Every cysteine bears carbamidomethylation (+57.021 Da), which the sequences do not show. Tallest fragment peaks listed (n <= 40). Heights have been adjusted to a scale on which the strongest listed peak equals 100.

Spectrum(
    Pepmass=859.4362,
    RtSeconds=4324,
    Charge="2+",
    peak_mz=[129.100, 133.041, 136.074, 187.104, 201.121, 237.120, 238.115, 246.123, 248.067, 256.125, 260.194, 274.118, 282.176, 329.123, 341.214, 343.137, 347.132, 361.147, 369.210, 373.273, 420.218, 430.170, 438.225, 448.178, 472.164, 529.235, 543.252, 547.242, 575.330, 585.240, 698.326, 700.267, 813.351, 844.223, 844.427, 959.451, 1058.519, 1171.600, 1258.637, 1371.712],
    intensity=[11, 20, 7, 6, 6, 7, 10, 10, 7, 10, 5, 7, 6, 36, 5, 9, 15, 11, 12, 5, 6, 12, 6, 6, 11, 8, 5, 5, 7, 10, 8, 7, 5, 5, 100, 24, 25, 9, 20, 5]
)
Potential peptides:
1) VSCLSIVDPGDSDIIK (0.99)
Chemical formula: C73H124N18O27S | Mass error: -1.5 ppm | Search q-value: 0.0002 | Order not fixed by the main ion series: V1-S2, P9-D11, S12-D13, I15-K16
Peak annotations: 129.100 y1-H2O | 133.041 immonium C(cam) | 187.104 b2 | 201.121 int LS | 246.123 int CL-CO | 248.067 int SC | 260.194 y2 | 274.118 int CL | 329.123 b3-H2O | 343.137 int SCL-H2O | 347.132 b3 | 361.147 int SCL | 373.273 y3 | 448.178 int SCLS | 529.235 b5-H2O | 547.242 b5 | 575.330 y5 | 585.240 int PGDSDI | 844.427 y8 | 959.451 y9 | 1058.519 y10 | 1171.600 y11 | 1258.637 y12 | 1371.712 y13

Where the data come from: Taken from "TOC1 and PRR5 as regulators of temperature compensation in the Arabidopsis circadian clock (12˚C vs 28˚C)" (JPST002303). Species sampled: Arabidopsis thaliana. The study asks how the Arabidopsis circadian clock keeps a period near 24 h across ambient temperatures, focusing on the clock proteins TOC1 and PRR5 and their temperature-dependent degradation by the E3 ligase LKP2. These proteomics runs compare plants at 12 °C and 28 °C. The protease here was trypsin. Run on Orbitrap Exploris 480, fragmented with HCD.